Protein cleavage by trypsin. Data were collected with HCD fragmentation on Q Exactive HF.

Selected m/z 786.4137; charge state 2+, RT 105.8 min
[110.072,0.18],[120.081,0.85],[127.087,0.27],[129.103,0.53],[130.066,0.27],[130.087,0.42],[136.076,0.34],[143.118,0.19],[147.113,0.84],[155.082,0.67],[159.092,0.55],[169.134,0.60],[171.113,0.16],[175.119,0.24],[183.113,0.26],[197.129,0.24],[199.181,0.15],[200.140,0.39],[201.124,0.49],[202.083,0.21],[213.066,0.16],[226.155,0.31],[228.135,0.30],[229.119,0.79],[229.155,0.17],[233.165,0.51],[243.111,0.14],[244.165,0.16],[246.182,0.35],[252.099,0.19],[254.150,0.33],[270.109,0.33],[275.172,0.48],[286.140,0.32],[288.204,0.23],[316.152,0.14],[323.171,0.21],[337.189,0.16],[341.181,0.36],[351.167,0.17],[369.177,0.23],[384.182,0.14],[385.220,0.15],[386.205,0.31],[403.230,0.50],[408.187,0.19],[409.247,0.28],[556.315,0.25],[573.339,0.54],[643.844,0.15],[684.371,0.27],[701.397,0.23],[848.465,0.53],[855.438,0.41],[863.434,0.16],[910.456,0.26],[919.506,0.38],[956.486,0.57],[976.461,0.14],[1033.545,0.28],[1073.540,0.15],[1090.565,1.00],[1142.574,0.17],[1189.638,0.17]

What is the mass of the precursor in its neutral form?
Neutral mass = 2 × (m/z − 1.00728) = 1570.813 Da.

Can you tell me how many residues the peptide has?
16 residues long.

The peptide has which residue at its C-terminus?
K = lysine.

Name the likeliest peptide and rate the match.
{"IDGPVGNAFQGIQGAK": 0.99}

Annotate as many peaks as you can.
[(120.081, "Imm-F"), (127.087, "int GP-CO"), (129.103, "y1-H2O"), (130.087, "y1-NH3"), (143.118, "int GI-CO"), (147.113, "y1"), (155.082, "int GP"), (169.134, "int PV-CO"), (171.113, "int GI"), (197.129, "int PV"), (200.140, "y2-H2O"), (201.124, "a2"), (229.119, "b2"), (243.111, "int GNA"), (254.150, "int GPV"), (270.109, "int DGP"), (275.172, "y3"), (286.140, "b3"), (369.177, "int DGPV"), (385.220, "y4-H2O"), (386.205, "y4-NH3"), (403.230, "y4"), (556.315, "y6-NH3"), (573.339, "y6"), (643.844, "y13²⁺"), (684.371, "y7-NH3"), (701.397, "y7"), (848.465, "y8"), (919.506, "y9"), (1033.545, "y10"), (1073.540, "y11-NH3"), (1090.565, "y11"), (1189.638, "y12")]